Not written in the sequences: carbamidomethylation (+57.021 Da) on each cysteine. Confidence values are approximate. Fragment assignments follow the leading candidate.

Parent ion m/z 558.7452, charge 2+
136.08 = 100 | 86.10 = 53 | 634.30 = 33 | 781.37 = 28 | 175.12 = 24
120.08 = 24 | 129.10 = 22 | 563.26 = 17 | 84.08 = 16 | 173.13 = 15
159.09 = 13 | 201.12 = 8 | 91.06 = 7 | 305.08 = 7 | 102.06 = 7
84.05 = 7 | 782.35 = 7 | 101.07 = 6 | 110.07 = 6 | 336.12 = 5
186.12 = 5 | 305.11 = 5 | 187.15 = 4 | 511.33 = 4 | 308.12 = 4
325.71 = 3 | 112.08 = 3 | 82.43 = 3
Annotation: 175.12 -> y1, 563.26 -> y4, 634.30 -> y5, 781.37 -> y6, 336.12 -> b3, 308.12 -> a3, 86.10 -> imm L/I, 120.08 -> imm F, 136.08 -> imm Y
Peptide: DGYFACLDR - secure
Calculated monoisotopic mass: 1115.4706 Da
Precursor mass error: +4.7 ppm
Intensity explained: 66%
Cleavages seen: 4 of 8
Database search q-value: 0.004
Taxon: Sordaria macrospora

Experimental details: The sample under study is from Sordaria macrospora. Experimental condition: genotype: wild type; medium: SWG medium. Peptides were produced with trypsin as the protease. Instrument: Q Exactive HF; fragmentation: HCD.